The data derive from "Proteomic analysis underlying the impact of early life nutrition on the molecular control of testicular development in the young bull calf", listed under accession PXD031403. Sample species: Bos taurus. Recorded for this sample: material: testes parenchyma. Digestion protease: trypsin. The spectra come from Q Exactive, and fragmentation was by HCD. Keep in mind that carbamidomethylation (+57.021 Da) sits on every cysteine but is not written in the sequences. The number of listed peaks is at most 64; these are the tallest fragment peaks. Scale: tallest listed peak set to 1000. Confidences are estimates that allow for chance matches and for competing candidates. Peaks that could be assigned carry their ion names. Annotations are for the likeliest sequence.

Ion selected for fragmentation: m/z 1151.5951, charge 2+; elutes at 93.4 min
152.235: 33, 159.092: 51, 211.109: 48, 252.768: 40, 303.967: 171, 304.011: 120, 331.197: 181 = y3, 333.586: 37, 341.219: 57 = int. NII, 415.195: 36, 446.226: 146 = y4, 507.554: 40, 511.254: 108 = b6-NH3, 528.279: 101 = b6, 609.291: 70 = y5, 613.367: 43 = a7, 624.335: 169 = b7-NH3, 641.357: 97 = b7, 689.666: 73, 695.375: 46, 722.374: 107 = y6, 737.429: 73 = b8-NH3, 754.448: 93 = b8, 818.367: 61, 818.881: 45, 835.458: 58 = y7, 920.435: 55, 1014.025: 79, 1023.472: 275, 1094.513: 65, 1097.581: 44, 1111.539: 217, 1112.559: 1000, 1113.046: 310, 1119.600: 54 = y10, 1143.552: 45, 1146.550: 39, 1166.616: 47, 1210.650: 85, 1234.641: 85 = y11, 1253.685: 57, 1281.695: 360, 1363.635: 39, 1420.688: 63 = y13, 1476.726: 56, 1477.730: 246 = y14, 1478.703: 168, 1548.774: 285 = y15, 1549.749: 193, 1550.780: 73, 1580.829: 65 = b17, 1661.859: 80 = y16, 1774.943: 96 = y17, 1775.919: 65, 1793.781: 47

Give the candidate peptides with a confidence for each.
GNISGVLIAGGEN[+0.9840]GNIILYDPSK - 95%

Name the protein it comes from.
Protein transport protein Sec31A (SEC31A, A0AAA9SZZ0), residues 83 to 105.

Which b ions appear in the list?
b6, b7, b8 and b17.

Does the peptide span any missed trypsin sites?
No.

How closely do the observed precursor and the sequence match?
Since the calculated m/z is 1151.5999, the error works out to -4.2 ppm.